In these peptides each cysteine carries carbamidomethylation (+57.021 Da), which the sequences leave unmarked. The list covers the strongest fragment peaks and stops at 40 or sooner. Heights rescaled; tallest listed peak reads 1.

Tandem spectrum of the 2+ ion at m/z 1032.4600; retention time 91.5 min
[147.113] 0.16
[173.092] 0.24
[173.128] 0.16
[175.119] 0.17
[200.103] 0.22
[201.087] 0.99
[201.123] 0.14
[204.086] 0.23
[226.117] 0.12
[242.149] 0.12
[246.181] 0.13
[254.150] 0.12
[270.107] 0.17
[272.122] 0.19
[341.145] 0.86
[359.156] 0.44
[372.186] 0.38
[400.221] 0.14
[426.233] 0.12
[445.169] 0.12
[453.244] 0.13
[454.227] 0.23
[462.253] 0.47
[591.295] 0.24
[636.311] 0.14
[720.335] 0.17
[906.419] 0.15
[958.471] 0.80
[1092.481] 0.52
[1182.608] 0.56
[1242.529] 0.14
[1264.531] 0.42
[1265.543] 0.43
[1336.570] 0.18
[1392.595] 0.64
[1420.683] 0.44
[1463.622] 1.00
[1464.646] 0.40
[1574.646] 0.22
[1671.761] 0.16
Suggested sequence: AEASIQAGAGDGEWEESEVK as its M+1 isotope
Confidence in the match: fairly confident
Elemental formula: C86H131N23O36
Monoisotopic mass: 2061.9127 Da
Matched intensity: 66%
Backbone bonds with an ion: 13 of 19
Protein: Neuroblast differentiation-associated protein AHNAK (AHNAK, Q09666)
Protein positions: 5687-5706
Labelled peaks:
- y(14), 1463.622
- b(2), 201.087
- b(4)-H2O, 341.145
- y(13), 1392.595
- y(9), 1092.481
- y(4), 462.253
- b(4), 359.156
- y(11) isotope, 1265.543
- y(11), 1264.531
- a(2), 173.092
- y(5), 591.295
- b(5)-H2O, 454.227
- y(15)-NH3, 1574.646
- internal QA, 200.103
- b(3), 272.122
- y(6), 720.335
- y(1), 147.113
- internal SI-CO, 173.128
- y(7), 906.419
- internal ASIQ, 400.221
- internal SI, 201.123
- y(2), 246.181
- internal EWE, 445.169
- internal IQ, 242.149

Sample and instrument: Organism: Homo sapiens. Conditions of this sample: material: colon mucosa biopsy (sigmoid); clinical group: healthy control; method: nanoLC C18, Q Exactive Plus, positive DDA, label-free. Protease for the digest: trypsin. Ion dissociation was performed by HCD.